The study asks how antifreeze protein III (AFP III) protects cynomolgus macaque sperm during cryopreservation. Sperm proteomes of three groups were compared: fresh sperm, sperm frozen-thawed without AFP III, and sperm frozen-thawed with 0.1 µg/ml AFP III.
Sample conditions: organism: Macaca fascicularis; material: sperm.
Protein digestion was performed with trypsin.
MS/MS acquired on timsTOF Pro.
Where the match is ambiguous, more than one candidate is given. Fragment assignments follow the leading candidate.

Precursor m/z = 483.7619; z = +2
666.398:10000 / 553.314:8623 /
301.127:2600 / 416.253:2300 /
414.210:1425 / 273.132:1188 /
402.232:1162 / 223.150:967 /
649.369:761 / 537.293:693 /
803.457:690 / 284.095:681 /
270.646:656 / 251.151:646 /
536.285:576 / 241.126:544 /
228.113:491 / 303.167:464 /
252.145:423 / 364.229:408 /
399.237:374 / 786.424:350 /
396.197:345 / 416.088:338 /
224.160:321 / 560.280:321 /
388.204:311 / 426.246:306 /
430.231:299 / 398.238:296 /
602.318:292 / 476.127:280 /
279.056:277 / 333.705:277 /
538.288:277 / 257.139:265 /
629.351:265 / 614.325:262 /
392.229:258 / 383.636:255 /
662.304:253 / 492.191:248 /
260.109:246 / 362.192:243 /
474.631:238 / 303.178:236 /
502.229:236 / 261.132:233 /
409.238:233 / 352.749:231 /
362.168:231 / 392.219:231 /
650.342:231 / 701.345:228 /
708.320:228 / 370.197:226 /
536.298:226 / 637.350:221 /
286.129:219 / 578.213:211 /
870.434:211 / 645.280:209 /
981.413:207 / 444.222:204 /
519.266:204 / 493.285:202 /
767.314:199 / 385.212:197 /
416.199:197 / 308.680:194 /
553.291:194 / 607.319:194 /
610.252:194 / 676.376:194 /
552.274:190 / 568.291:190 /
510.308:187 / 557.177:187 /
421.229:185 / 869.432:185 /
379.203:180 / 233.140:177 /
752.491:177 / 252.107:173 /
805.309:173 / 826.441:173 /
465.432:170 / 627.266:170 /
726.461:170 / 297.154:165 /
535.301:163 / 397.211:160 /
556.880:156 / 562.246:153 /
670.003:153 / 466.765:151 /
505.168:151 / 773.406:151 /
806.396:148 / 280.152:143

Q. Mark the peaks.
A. 251.151: internal HL, 273.132: a2+, 301.127: b2+, 303.178: y2+, 333.705: y5++, 364.229: internal LHL, 379.203: internal HLQ, 388.204: internal HLH, 396.197: b3-H2O+, 402.232: y6++, 414.210: b3+, 535.301: y4-H2O+, 536.285: y4-NH3+, 553.314: y4+, 649.369: y5-NH3+, 666.398: y5+, 786.424: y6-NH3+, 803.457: y6+

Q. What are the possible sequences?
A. YHLHLQR (85%) / anything else (15%)

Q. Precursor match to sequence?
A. By calculation the m/z is 483.7670, which means an error of -10.6 ppm.

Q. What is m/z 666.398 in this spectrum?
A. It is y5+ at m/z 666.398: the last 5 residues (LHLQR), charge 1+.

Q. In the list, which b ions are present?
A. b2 and b3.

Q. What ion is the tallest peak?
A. The signal at m/z 666.398 corresponds to y5+, namely the last 5 residues (LHLQR), charge 1+.